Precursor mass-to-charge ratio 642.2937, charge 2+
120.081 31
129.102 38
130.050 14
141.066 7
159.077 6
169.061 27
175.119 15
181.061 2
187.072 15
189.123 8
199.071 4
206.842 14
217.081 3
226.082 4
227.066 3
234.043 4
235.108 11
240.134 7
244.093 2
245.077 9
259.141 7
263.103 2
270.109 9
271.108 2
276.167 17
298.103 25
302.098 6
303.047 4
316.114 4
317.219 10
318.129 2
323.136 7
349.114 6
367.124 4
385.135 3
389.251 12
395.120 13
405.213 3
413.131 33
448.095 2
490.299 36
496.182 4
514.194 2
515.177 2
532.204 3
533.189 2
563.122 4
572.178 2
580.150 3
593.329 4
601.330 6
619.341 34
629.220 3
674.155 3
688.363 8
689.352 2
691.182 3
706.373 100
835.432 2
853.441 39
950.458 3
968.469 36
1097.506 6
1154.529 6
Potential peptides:
  EGEDFSETLTR: secure
PTMs: none; Theoretical neutral mass: 1282.5677 Da; Precursor mass error: +4.0 ppm; Backbone bonds with an ion: 10 of 10; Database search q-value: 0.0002; Protein: Endoplasmic reticulum chaperone BiP (HSPA5, P11021); Protein's organism: Homo sapiens; Residues the ladder does not order: none
Fragment ions:
120.081 imm F
159.077 a2
169.061 b2-H2O
175.119 y1
187.072 b2
199.071 int. SE-H2O
217.081 int. SE
227.066 int. ED-H2O
235.108 int. FS
245.077 int. ED
259.141 y2-NH3
263.103 int. DF
276.167 y2
298.103 b3-H2O
302.098 int. GED
316.114 b3
318.129 int. SET
389.251 y3
413.131 b4-H2O
490.299 y4
601.330 y5-H2O
619.341 y5
688.363 y6-H2O
689.352 y6-NH3
706.373 y6
835.432 y7-H2O
853.441 y7
950.458 y8-H2O
968.469 y8
1097.506 y9
1154.529 y10

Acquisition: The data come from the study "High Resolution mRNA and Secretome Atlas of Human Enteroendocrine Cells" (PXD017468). Organism: Homo sapiens. The sample: material: organoid conditioned medium; treatment: forskolin; dose: 10 µM; time: 24 h secretion after 5 days differentiation; extract: 10 kDa filtrate, endogenous peptides. Enzyme used for proteolysis: trypsin. Instrument = Q Exactive HF; fragmentation = HCD.